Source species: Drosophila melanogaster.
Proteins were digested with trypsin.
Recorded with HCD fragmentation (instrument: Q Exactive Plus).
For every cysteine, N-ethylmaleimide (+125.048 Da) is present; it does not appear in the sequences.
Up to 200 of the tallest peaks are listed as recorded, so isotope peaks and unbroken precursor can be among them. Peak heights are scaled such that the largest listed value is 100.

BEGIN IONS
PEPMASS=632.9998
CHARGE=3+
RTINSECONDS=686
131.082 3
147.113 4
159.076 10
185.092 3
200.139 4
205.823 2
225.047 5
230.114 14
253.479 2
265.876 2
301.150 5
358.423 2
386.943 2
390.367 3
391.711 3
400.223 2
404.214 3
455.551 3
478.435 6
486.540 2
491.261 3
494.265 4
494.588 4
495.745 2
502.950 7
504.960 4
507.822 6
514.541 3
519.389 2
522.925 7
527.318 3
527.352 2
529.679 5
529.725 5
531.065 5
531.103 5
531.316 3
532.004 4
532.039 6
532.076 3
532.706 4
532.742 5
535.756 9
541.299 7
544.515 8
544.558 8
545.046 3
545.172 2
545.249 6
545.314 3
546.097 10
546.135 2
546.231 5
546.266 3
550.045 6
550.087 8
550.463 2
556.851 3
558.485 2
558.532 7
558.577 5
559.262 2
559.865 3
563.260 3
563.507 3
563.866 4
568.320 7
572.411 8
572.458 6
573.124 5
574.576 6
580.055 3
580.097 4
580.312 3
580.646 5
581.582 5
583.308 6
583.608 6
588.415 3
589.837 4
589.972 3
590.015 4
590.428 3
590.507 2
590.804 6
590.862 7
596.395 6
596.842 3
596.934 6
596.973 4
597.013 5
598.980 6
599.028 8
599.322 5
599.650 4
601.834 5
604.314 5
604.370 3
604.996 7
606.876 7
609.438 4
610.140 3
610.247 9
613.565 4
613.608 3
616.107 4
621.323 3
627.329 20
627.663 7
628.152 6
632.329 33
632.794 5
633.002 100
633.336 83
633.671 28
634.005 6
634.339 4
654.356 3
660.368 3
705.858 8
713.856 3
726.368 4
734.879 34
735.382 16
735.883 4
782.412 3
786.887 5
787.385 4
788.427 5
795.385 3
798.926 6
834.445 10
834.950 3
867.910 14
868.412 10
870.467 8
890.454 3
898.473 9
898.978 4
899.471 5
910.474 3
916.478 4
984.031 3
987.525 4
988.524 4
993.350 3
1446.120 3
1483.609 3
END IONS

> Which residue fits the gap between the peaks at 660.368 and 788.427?
The separation is 128.059, consistent with glutamine (Q) at residue mass 128.059.

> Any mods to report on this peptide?
Negative.

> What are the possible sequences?
TGAAKPQQQAQQQKQEK
How sure: 99%

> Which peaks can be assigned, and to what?
| m/z | ion |
|---|---|
| 131.082 | a2 |
| 147.113 | y1 |
| 159.076 | b2 |
| 230.114 | b3 |
| 301.150 | b4 |
| 391.711 | b8^2 |
| 404.214 | y3 |
| 491.261 | b10^2 |
| 494.265 | y8^2 |
| 580.312 | y15^3 |
| 580.646 | y15^3+i |
| 599.322 | y16^3 |
| 627.329 | precursor-NH3^3 |
| 627.663 | precursor-NH3^3+i |
| 633.002 | precursor^3 |
| 633.336 | precursor^3+i |
| 633.671 | precursor^3+2i |
| 634.005 | precursor^3+3i |
| 654.356 | b7 |
| 660.368 | y5 |
| 726.368 | y12-NH3^2 |
| 734.879 | y12^2 |
| 735.382 | y12^2+i |
| 735.883 | y12^2+2i |
| 782.412 | b8 |
| 788.427 | y6 |
| 798.926 | y13^2 |
| 834.445 | y14^2 |
| 834.950 | y14^2+i |
| 898.473 | y16^2 |
| 898.978 | y16^2+i |
| 910.474 | b9 |
| 916.478 | y7 |
| 987.525 | y8 |
| 988.524 | y8+i |